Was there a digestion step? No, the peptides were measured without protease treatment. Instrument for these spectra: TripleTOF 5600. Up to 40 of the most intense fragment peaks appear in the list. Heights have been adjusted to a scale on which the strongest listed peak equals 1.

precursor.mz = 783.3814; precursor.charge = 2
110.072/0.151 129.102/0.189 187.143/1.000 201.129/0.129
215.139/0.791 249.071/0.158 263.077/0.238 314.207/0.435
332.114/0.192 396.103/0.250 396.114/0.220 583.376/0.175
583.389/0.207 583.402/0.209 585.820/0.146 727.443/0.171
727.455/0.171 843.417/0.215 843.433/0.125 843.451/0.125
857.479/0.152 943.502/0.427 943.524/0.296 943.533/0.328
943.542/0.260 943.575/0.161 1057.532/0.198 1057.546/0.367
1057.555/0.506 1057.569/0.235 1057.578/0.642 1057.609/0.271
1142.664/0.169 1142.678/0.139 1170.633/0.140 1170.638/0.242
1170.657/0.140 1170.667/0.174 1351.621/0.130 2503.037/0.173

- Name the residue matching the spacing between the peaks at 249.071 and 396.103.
  A residue mass of 147.035, that of methionine (M) with oxidation, matches the observed gap of 147.032.

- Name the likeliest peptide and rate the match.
  TIVLRGSTDNLM[Oxidation]DD
Certainty: 0.99
Could also be: none close

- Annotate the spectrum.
  187.143: a2
215.139: b2
314.207: b3
943.524: b9
396.103: y3
1057.569: b10
583.389: b5
332.114: y3-CH4SO
727.443: b7
1142.664: a11
249.071: y2
585.820: b11²⁺
1170.657: b11
1351.621: y12

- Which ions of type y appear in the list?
  y2, y3 and y12.

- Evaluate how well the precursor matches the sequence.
  The calculated m/z comes out at 783.3774, for an error of +5.1 ppm.

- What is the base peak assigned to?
  m/z 187.143 is assigned as a2, that is, the first 2 residues (TI), charge 1+, minus CO.

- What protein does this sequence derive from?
  T-complex protein 1 subunit theta (CCT8, P50990), residues 374 to 387.